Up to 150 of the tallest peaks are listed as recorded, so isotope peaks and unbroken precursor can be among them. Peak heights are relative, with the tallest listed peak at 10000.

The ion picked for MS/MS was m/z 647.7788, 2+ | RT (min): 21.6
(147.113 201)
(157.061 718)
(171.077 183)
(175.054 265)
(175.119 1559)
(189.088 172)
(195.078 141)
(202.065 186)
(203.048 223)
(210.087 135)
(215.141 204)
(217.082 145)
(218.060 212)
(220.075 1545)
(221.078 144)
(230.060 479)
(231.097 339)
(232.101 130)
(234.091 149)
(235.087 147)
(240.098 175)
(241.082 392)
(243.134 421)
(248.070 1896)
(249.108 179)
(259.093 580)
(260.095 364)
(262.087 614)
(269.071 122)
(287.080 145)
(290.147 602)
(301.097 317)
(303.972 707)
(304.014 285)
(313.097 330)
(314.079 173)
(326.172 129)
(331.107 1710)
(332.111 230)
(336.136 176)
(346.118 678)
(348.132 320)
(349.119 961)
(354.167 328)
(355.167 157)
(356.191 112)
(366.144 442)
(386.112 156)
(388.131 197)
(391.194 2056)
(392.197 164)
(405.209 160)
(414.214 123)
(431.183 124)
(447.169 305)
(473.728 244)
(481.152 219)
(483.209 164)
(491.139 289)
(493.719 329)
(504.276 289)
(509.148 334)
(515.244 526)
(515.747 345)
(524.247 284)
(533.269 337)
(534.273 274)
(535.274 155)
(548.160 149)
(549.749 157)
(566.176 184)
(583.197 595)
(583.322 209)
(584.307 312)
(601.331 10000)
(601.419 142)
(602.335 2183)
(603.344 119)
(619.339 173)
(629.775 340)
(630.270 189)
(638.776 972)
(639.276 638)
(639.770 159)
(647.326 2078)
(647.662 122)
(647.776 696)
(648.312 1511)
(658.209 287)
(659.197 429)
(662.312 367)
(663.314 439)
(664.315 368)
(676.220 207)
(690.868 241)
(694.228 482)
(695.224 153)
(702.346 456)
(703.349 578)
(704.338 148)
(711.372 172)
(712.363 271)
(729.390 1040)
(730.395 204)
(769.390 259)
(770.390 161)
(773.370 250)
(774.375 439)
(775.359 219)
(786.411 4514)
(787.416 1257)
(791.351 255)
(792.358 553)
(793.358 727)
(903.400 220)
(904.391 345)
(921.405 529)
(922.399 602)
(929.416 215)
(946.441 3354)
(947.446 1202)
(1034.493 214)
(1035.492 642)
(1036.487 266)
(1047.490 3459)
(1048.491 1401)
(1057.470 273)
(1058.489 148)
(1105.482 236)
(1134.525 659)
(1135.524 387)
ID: C[Carbamidomethyl]STC[Carbamidomethyl]GQPITDR
Conf.: 99%
Calculated monoisotopic mass: 1293.5442 Da; Error: -0.9 ppm; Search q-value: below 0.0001; Species: Bos taurus; Precursor neutral mass: 1293.543 Da
Fragment assignments: 175.119 = y_1, 290.147 = y_2, 391.194 = y_3, 504.276 = y_4, 601.331 = y_5, 729.390 = y_6, 786.411 = y_7, 946.441 = y_8, 473.728 = y_8²⁺, 1047.490 = y_9, 524.247 = y_9²⁺, 1134.525 = y_10, 248.070 = b_2, 349.119 = b_3, 509.148 = b_4, 566.176 = b_5, 694.228 = b_6, 583.322 = y_5-H2O, 584.307 = y_5-NH3, 712.363 = y_6-NH3, 356.191 = y_6-H2O²⁺, 769.390 = y_7-NH3, 929.416 = y_8-NH3, 515.244 = y_9-H2O²⁺, 230.060 = b_2-H2O, 331.107 = b_3-H2O, 491.139 = b_4-H2O, 548.160 = b_5-H2O, 676.220 = b_6-H2O, 220.075 = a_2, 481.152 = a_4, 638.776 = parent-H2O²⁺, 647.776 = parent²⁺, 171.077 = int ST-H2O, 189.088 = int ST, 215.141 = int IT, 217.082 = int TD, 218.060 = int C[Carbamidomethyl]G, 234.091 = int TC[Carbamidomethyl]-CO, 262.087 = int TC[Carbamidomethyl], 346.118 = int C[Carbamidomethyl]GQ, 447.169 = int TC[Carbamidomethyl]GQ, 221.078 = a_2+i, 332.111 = b_3-H2O+i, 392.197 = y_3+i, 515.747 = y_9-H2O²⁺+i, 602.335 = y_5+i, 603.344 = y_5+2i, 639.276 = parent-H2O²⁺+i, 730.395 = y_6+i, 770.390 = y_7-NH3+i, 787.416 = y_7+i, 947.446 = y_8+i, 1048.491 = y_9+i, 1135.524 = y_10+i

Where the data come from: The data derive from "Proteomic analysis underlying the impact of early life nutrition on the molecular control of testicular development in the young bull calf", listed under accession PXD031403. In terms of species, the sample is from Bos taurus. Sample conditions: material: testes parenchyma. Peptides were generated by digestion with trypsin. Measured on Q Exactive (HCD).